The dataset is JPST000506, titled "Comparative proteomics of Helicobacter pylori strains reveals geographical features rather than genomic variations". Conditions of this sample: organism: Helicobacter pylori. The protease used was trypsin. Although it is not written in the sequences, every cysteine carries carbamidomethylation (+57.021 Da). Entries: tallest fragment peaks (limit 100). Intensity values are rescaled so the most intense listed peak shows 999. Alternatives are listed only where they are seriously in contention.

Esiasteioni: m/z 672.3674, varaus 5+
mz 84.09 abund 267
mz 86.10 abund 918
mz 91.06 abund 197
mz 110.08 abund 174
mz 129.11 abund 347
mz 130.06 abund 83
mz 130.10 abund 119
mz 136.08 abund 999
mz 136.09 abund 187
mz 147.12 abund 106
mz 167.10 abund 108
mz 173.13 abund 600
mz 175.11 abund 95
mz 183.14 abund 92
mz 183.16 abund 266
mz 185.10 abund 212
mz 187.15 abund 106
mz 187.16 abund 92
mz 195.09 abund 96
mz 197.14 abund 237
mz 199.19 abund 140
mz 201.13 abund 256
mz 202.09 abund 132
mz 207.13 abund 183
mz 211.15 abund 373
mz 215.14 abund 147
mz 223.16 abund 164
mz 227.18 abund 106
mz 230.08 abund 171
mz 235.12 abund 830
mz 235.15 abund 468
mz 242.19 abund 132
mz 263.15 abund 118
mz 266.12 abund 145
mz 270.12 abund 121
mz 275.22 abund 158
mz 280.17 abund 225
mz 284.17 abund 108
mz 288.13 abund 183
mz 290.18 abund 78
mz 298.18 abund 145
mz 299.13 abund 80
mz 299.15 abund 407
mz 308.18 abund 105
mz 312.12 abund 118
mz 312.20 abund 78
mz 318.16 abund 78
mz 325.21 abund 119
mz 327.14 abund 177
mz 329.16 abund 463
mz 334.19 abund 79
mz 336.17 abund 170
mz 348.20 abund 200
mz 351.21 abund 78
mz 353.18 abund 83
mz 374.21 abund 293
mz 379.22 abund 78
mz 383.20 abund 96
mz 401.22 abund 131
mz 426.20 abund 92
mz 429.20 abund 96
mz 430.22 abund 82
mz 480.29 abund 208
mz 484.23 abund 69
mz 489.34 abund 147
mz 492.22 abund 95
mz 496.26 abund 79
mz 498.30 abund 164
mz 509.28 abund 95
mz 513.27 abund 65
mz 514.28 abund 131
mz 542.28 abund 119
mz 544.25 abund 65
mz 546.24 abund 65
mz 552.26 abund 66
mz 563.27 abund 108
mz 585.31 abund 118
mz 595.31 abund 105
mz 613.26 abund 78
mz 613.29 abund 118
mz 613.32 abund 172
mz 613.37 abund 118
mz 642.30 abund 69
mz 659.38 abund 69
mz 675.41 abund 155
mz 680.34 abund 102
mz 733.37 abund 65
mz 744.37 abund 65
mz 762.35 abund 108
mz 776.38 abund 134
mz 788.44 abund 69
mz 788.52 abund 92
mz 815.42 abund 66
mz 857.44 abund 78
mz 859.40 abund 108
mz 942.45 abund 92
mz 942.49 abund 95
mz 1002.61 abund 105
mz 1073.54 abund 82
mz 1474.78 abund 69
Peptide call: SLITTPIYYVNDVPHIGHAYTTLIADTLKK (low)
Observed mass: 3356.801 Da
Explained peaks: 489.34: y4; 498.30: b5-H2O; 675.41: y6; 857.44: b15^2; 942.49: b17^2; 1002.61: y9